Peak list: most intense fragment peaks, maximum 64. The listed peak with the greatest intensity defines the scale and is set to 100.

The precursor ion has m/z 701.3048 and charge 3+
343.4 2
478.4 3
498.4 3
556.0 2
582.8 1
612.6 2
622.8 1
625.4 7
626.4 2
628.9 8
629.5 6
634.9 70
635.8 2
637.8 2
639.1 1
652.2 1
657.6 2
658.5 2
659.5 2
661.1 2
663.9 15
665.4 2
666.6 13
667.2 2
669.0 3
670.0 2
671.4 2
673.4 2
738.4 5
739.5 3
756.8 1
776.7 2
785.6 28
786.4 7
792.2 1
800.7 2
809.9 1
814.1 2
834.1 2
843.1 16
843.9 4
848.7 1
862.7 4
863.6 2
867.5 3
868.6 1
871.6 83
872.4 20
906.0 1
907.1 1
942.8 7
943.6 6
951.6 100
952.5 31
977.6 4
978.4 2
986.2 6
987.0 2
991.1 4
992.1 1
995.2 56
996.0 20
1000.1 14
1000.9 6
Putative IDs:
* LSC[Carbamidomethyl]GDGEC[Carbamidomethyl]LDKELFC[Carbamidomethyl]NGK - 0.99
Elemental formula: C85H136N24O32S3
Theoretical neutral mass: 2100.8915 Da
Cleavages seen: 9 of 17
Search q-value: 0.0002
Ions assigned:
343.4 2 ?
478.4 3 y(4)
498.4 3 ?
556.0 2 ?
582.8 1 ?
612.6 2 ?
622.8 1 ?
625.4 7 y(5)
626.4 2 y(5) iso1
628.9 8 y(16)-H2O^3
629.5 6 ?
634.9 70 y(16)^3
635.8 2 ?
637.8 2 ?
639.1 1 ?
652.2 1 ?
657.6 2 ?
658.5 2 ?
659.5 2 ?
661.1 2 ?
663.9 15 y(17)^3
665.4 2 ?
666.6 13 ?
667.2 2 ?
669.0 3 ?
670.0 2 ?
671.4 2 ?
673.4 2 ?
738.4 5 y(6)
739.5 3 ?
756.8 1 ?
776.7 2 ?
785.6 28 y(13)^2
786.4 7 ?
792.2 1 ?
800.7 2 ?
809.9 1 ?
814.1 2 ?
834.1 2 ?
843.1 16 y(14)^2
843.9 4 ?
848.7 1 ?
862.7 4 ?
863.6 2 ?
867.5 3 y(7)
868.6 1 y(7) iso1
871.6 83 y(15)^2
872.4 20 ?
906.0 1 ?
907.1 1 ?
942.8 7 ?
943.6 6 ?
951.6 100 y(16)^2
952.5 31 ?
977.6 4 y(8)-H2O
978.4 2 ?
986.2 6 ?
987.0 2 ?
991.1 4 ?
992.1 1 ?
995.2 56 y(17)^2
996.0 20 ?
1000.1 14 ?
1000.9 6 ?

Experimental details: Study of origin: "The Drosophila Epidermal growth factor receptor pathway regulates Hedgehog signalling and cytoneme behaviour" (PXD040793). The sample analysed here came from Drosophila melanogaster. Larvae expressing UAS-Ihog-RFP or UAS-RFP (act-Gal4, Gal80ts, 18 h); RFP-Trap agarose immunoprecipitation; single SDS-PAGE gel slice, in-gel trypsin digestion; nanoLC C18 150 min gradient; LTQ-Orbitrap Velos DDA top20 CID. Conditions of this sample: material: whole larvae; genotype: act-Gal4, Gal80ts > UAS-Ihog-RFP; treatment: RFP-Trap pull-down of Ihog-RFP; time: 18 h transgene expression; extract: RFP-Trap immunoprecipitate. The protease used was trypsin. Mass spectrometer: LTQ Orbitrap Velos. Fragmentation method: CID. MS2 resolution: low (0.5 m/z tolerance).